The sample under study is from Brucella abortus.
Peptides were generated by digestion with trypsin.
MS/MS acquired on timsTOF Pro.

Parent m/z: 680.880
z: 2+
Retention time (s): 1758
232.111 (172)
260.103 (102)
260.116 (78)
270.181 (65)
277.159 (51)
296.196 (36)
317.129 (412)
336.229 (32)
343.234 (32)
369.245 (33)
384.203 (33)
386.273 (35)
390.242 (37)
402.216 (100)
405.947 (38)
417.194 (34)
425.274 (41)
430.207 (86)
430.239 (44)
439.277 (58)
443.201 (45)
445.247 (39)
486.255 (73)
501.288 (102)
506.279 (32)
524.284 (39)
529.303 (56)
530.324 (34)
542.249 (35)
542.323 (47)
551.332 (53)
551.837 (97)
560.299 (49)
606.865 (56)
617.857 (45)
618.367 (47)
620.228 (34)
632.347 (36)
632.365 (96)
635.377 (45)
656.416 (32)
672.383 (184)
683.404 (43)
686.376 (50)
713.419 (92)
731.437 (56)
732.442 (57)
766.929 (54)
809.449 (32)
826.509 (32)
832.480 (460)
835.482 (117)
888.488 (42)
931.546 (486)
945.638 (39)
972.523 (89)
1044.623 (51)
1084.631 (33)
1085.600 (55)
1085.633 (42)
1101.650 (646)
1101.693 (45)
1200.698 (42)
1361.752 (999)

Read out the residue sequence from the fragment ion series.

The neutral mass calculated from the precursor m/z 680.880 and charge 2+ is 1359.745 Da.

y-ion series, C-terminus onward, starting at 19.018 (water plus a proton):
y(n) 632.365: +613.347 = a gap of unknown composition
y(n) 731.437: +99.072 = V
y(n) 832.480: +101.043 = T
y(n) 931.546: +99.066 = V
y(n) 1044.623: +113.077 = L/I
y(n) 1101.650: +57.027 = G
y(n) 1200.698: +99.048 = V
MH+ minus the last y ion: 160.05 = C(+57.02)

From a start of one proton (1.007), the b ions read from the N-terminal end:
b2 260.103: +259.096 = a gap that fits C(+57.02) + V, or M + Q (order open)
b3 317.129: +57.026 = G
b4 430.207: +113.078 = L/I
b(n) 972.523: +542.316 = a gap of unknown composition
b(n) 1085.600: +113.077 = L/I
Step from the last b ion to MH+ less water: 257.14 = a gap that fits E + K, or R + T (order open)

b 972.523 plus y 632.365 differs from the neutral mass plus two protons by 243.13 = a gap that fits D + K, or R + S (order open)

Putting the steps together: C[+57.0215]VGLVTV<gap 243.13>L<gap 257.14>. This is not a full sequence. I and L are not distinguished.

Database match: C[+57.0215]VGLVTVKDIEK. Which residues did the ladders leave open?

243.13: KD, 243.122 by calculation
257.14: EK, 257.138 by calculation
Calculated mass 1359.743 Da; observed 1359.745 Da.

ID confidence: 99%
Assignments: 232.11 is a2; 260.10 is b2; 270.18 is internal-VGL; 317.13 is b3; 402.22 is a4; 430.21 is b4; 486.26 is y4-H2O; 542.32 is y10-H2O^2; 551.33 is y10^2; 632.37 is y5; 713.42 is y6-H2O; 731.44 is y6; 832.48 is y7; 931.55 is y8; 972.52 is b9; 1044.62 is y9; 1084.63 is y10-NH3; 1085.60 is b10; 1085.63 is y10-NH3+i; 1101.65 is y10; 1200.70 is y11